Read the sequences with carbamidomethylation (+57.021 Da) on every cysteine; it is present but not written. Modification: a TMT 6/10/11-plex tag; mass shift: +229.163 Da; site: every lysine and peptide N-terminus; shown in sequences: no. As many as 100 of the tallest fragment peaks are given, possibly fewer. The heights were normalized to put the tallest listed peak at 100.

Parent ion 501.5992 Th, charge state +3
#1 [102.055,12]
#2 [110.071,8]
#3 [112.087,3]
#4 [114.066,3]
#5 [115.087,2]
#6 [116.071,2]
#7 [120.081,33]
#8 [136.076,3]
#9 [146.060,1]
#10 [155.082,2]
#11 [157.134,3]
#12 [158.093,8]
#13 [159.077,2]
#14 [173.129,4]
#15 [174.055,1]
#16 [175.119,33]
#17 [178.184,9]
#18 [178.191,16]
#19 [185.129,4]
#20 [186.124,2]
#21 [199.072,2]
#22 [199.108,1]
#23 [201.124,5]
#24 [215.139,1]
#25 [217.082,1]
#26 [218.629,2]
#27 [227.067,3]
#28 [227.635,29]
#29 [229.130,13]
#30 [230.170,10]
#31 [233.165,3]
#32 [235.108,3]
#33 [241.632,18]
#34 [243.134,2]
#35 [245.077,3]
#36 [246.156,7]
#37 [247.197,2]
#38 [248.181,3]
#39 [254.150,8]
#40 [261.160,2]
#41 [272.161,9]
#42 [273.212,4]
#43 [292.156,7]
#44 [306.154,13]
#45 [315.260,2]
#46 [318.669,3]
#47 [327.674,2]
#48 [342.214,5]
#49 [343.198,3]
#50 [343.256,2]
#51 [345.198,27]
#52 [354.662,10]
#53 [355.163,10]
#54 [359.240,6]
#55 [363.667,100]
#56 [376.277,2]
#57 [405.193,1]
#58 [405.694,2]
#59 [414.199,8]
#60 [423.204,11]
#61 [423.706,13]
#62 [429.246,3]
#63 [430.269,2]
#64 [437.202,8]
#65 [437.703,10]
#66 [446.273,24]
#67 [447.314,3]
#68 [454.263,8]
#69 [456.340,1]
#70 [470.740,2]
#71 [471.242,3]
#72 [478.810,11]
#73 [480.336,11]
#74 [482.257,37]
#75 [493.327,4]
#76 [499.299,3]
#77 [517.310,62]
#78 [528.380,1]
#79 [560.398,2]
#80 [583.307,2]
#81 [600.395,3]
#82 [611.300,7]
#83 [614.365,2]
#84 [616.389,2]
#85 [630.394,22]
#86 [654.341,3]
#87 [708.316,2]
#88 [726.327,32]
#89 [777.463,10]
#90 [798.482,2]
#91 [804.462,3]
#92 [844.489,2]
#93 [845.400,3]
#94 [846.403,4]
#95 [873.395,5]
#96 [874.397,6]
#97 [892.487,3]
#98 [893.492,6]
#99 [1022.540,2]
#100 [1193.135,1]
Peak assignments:
- 175.119: y1
- 246.156: y2
- 359.240: y3
- 446.273: y4
- 517.310: y5
- 630.394: y6
- 777.463: y7
- 892.487: y8
- 345.198: b1
- 482.257: b2
- 241.632: b2^2
- 611.300: b3
- 306.154: b3^2
- 726.327: b4
- 363.667: b4^2
- 873.395: b5
- 437.202: b5^2
- 158.093: y1-NH3
- 229.130: y2-NH3
- 342.214: y3-NH3
- 429.246: y4-NH3
- 499.299: y5-H2O
- 708.316: b4-H2O
- 354.662: b4-H2O^2
- 454.263: a2
- 583.307: a3
- 845.400: a5
- 157.134: int(LA-CO)
- 159.077: int(AS)
- 173.129: int(SL-CO)
- 185.129: int(LA)
- 201.124: int(SL)
- 217.082: int(ED-CO)
- 227.067: int(ED-H2O)
- 233.165: int(FL-CO)
- 245.077: int(ED)
- 254.150: int(LAS-H2O)
- 261.160: int(FL)
- 272.161: int(LAS)
- 343.198: int(ASLA)
- 102.055: E immonium
- 110.071: H immonium
- 112.087: R-NH3 immonium
- 120.081: F immonium
- 230.170: cleaved tag
Match: DHEDFLASLAR
Estimated probability: 99%
Also possible: n/a
Formula: C63[13C]4H104N17[15N]O21
Calculated mass: 1501.7728 Da
Mass error: +2.0 ppm
Share of listed intensity explained: 71%
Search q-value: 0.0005
Protein match: Spectrin alpha chain, erythrocytic 1 (SPTA1, P02549)
Position in protein: 2084-2094
Species: Homo sapiens
Neutral mass: 1501.776 Da
Order not shown by the fragments: none

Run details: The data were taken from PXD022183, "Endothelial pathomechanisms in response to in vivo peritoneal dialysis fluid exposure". The origin of the sample is Homo sapiens. Micro-dissected arteriolar rings lysed in urea/thiourea/CHAPS buffer, FASP tryptic digestion, TMT 10-plex labelling, pooled, high-pH reverse-phase offline fractionation, low-pH nano-LC-MS/MS with data-dependent top-15 HCD on Orbitrap. Protease used: trypsin. Instrument: Q Exactive, HCD.